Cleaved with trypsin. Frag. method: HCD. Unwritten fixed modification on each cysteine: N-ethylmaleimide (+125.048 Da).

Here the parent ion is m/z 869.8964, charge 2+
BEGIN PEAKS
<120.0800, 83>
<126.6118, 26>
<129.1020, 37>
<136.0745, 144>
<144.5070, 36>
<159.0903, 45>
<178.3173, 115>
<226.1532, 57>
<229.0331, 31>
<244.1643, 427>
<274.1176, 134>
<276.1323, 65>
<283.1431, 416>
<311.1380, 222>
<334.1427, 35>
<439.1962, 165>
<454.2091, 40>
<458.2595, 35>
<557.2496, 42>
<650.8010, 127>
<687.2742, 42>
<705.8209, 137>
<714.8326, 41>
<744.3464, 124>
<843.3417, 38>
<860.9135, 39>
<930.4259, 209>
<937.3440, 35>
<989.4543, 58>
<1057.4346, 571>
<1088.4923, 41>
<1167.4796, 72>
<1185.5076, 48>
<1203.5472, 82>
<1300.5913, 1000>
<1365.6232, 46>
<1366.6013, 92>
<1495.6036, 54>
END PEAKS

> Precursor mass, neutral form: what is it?
Mass (neutral) 1737.778 Da, computed as (m/z − 1.00728) × 2.

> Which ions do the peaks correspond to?
244.16 -> y2, 458.26 -> y4, 744.35 -> y7, 930.43 -> y8, 1203.55 -> y10, 1300.59 -> y11, 650.80 -> y11 2+, 714.83 -> y12 2+, 311.14 -> b2, 439.20 -> b3, 1495.60 -> b12, 129.10 -> y1-H2O, 226.15 -> y2-H2O, 705.82 -> y12-H2O 2+, 283.14 -> a2, 274.12 -> internal SW, 276.13 -> internal FQ, 557.25 -> internal PSWW, 120.08 -> immonium F, 136.07 -> immonium Y, 159.09 -> immonium W

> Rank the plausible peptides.
YFQPSWWNGDVDPK (0.99)